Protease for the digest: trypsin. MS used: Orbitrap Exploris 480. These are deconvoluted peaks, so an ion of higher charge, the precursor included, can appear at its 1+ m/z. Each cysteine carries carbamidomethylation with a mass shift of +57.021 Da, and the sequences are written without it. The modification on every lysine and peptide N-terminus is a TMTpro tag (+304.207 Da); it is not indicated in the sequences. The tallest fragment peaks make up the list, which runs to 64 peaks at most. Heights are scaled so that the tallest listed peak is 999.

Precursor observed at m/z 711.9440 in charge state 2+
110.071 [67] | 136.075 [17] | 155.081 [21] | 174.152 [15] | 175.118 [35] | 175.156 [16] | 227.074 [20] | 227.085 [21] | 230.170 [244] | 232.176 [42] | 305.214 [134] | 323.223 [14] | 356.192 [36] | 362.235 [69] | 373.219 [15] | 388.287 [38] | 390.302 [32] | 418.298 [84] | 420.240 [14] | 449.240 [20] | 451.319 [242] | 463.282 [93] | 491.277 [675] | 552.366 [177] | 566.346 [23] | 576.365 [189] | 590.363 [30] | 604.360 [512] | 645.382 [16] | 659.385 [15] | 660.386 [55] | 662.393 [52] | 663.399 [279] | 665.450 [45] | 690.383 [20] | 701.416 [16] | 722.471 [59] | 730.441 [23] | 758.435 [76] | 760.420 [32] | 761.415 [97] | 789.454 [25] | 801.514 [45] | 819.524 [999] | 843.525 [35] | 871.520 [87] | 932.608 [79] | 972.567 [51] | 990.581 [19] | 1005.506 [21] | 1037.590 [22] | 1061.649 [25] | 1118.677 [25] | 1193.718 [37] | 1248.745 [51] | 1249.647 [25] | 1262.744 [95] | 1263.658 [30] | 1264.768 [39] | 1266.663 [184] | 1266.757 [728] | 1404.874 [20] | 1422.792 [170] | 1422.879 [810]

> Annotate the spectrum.
451.32 y1
552.37 y2
665.45 y3
722.47 y4
819.52 y5
932.61 y6
1061.65 y7
362.24 b1
491.28 b2
604.36 b3
701.42 b4
758.44 b5
871.52 b6
972.57 b7
801.51 y5-H2O
463.28 a2
576.37 a3
730.44 a5
843.53 a6
1422.88 p
155.08 internal PG
305.21 tag ion

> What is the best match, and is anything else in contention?
1. GEIPGLTK	0.99

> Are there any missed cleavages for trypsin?
None were missed.

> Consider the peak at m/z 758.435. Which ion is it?
m/z 758.435 corresponds to b5, i.e. the first 5 residues (GEIPG), charge 1+.